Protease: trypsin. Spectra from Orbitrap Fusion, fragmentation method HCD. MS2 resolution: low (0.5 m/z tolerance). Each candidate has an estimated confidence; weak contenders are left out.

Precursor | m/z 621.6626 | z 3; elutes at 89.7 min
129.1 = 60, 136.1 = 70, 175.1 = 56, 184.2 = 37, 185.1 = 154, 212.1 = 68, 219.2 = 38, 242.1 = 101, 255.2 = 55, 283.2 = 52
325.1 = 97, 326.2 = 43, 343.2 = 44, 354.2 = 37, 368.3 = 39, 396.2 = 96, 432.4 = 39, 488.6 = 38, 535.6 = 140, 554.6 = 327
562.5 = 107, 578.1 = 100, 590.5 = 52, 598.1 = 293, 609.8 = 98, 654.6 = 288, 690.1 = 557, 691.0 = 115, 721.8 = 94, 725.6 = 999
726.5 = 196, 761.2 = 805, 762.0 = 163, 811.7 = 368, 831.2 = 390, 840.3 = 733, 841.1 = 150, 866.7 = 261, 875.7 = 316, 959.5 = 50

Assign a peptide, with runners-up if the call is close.
(+42.01)-AAGTAAALAFLSQESRTR (near certain, 99%)

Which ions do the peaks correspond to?
y1 at 175.1; y9(2+) at 562.5; y10(2+) at 598.1; y11(2+) at 654.6; y12(2+) at 690.1; y13(2+) at 725.6; y14(2+) at 761.2; y15(2+) at 811.7; y16(2+) at 840.3; y17(2+) at 875.7; b2 at 185.1; b3 at 242.1; b4 at 343.2; y8-NH3 at 959.5; y17-H2O(2+) at 866.7; b5-H2O at 396.2; b4-H2O or y5(2+) at 325.1

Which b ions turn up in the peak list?
b2, b3 and b4.

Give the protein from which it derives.
Nucleoplasmin-3 (NPM3, O75607), residues 2 to 19.

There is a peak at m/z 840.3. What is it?
That peak, m/z 840.3, is y16(2+): the last 16 residues (GTAAALAFLSQESRTR), charge 2+.